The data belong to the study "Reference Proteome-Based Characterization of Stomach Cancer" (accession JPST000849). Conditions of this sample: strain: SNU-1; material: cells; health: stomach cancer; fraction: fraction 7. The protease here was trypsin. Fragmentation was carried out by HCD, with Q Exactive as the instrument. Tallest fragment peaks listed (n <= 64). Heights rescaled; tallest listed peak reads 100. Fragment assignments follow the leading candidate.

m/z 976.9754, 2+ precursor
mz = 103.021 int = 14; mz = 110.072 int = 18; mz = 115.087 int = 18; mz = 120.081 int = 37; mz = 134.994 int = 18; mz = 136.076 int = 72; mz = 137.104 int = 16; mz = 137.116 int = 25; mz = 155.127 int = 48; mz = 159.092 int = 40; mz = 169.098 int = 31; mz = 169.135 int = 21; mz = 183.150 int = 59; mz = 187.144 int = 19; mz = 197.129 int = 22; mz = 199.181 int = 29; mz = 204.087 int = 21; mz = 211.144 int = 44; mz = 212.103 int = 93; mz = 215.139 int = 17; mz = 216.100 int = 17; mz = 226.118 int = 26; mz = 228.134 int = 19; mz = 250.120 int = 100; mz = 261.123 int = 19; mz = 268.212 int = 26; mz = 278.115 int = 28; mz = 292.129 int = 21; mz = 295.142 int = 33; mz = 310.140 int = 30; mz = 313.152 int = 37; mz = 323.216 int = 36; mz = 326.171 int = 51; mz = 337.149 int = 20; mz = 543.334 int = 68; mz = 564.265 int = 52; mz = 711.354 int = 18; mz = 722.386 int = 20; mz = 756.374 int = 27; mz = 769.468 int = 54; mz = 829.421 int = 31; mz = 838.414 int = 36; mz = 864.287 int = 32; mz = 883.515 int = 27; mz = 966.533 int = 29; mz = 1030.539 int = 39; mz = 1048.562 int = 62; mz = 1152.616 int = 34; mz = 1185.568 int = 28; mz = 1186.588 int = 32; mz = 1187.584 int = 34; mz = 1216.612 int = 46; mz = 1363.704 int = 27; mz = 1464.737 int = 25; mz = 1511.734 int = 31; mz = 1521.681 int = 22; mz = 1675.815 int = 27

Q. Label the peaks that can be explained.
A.
155.127,y1 +K[Label:13C(6)15N(2)]
268.212,y2 +I
769.468,y6
883.515,y7 +N
1030.539,y8 +M[Oxidation]
1216.612,y9 +W
1363.704,y10 +F
1464.737,y11 +T
1675.815,y13 +PN
838.414,y13 2+
278.115,b2 +NY
137.116,y1-H2O
829.421,y13-H2O 2+
250.120,a2
295.142,PNT-H2O internal
313.152,PNT internal
120.081,F immonium
136.076,Y immonium
159.092,W immonium

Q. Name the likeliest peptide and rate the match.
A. NYPNTFWM[Oxidation]NPQYLIK[Label:13C(6)15N(2)]
Match confidence: near certain, 99%

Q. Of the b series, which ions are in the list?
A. b2.

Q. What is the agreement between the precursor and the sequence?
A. Against the calculated m/z of 976.9764, the error is -1.0 ppm.

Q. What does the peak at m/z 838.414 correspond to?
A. m/z 838.414 corresponds to y13 2+, i.e. the last 13 residues (PNTFWMNPQYLIK), charge 2+.